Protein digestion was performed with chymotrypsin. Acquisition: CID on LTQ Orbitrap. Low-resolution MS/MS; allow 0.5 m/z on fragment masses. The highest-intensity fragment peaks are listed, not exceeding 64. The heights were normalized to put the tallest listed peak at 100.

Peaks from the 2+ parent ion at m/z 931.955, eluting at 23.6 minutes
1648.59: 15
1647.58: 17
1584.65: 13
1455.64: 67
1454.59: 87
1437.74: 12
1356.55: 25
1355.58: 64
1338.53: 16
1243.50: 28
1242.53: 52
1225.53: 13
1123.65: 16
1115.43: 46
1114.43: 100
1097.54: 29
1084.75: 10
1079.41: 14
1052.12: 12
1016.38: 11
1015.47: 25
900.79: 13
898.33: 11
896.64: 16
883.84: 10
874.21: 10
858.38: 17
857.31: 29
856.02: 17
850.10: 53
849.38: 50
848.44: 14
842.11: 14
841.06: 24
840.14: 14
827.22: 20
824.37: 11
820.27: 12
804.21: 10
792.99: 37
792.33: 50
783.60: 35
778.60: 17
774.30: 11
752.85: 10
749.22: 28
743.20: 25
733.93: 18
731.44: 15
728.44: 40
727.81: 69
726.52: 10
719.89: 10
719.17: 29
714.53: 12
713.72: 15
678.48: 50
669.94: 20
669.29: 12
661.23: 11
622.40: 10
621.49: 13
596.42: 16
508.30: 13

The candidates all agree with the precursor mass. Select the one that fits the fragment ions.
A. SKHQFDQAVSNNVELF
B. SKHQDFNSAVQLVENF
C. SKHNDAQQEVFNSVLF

Pick B, SKHQDFNSAVQLVENF. b and y ions matched: 12 for A, 18 for B and 7 for C.

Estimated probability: 0.99
Interpreted peaks: 749.22 [y6], 848.44 [y7], 1647.58 [y14], 824.37 [y14^2+], 743.20 [b6], 857.31 [b7], 1015.47 [b9], 1114.43 [b10], 1242.53 [b11], 1355.58 [b12], 678.48 [b12^2+], 1454.59 [b13], 727.81 [b13^2+], 792.33 [b14^2+], 849.38 [b15^2+], 1225.53 [b11-NH3], 1338.53 [b12-NH3], 508.30 [y4 or b9^2+], 858.38 [b7 M+1], 1016.38 [b9 M+1], 1115.43 [b10 M+1], 1243.50 [b11 M+1], 1356.55 [b12 M+1], 1455.64 [b13 M+1], 1648.59 [y14 M+1]